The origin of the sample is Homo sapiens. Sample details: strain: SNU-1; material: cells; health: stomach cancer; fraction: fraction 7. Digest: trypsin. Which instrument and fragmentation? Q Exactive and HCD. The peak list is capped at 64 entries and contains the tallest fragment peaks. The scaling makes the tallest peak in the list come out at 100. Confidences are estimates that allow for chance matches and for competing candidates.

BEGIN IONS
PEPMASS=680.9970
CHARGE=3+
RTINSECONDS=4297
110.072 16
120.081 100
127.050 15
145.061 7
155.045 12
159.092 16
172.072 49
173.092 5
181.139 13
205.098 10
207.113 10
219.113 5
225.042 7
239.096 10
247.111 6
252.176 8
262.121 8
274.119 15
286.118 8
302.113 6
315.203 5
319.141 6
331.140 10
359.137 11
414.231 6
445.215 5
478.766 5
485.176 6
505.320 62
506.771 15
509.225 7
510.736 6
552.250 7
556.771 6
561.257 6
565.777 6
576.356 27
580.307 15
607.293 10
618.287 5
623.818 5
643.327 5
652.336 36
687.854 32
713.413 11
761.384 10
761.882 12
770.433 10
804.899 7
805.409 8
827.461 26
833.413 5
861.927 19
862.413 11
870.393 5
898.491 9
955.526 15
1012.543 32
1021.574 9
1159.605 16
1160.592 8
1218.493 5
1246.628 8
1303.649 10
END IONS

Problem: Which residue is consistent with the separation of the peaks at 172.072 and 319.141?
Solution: The residue mass of phenylalanine (F) is 147.068, which matches the gap of 147.069.

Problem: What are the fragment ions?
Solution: imm. H = 110.07, imm. F = 120.08, int(GS-H2O) = 127.05, int(GS) = 145.06, b2-NH3 = 155.05, b2 = 172.07, y1 = 181.14, int(FG) = 205.10, int(FA) = 219.11, y2 = 252.18, int(NF) = 262.12, b3-NH3 = 302.11, b3 = 319.14, b4-NH3 = 359.14, y9++ = 414.23, y5 = 505.32, y12++ = 506.77, y6 = 576.36, y13++ = 580.31, y14++ = 623.82, y15-H2O++ = 643.33, y15++ = 652.34, y16++ = 687.85, y7 = 713.41, y17++ = 761.38, y17++ isotope = 761.88, y8 = 770.43, y18++ = 804.90, y9 = 827.46, y19++ = 833.41, y20++ = 861.93, y10 = 898.49, y11 = 955.53, y12 = 1012.54, y13 = 1159.61, y14 = 1246.63, y15 = 1303.65

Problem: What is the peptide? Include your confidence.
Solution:
1. GNFGGSFAGSFGGAGGHAPGVAR(+6.02) - firm

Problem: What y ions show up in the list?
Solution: y1, y2, y5, y6, y7, y8, y9, y10, y11, y12, y13, y14, y15, y16, y17, y18, y19 and y20.

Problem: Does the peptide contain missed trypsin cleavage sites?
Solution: None present.

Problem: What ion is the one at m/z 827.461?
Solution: What appears at m/z 827.461 is y9, namely the last 9 residues (GGHAPGVAR), charge 1+.

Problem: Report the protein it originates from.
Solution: Heterogeneous nuclear ribonucleoprotein M (HNRNPM, P52272), residues 628 to 650.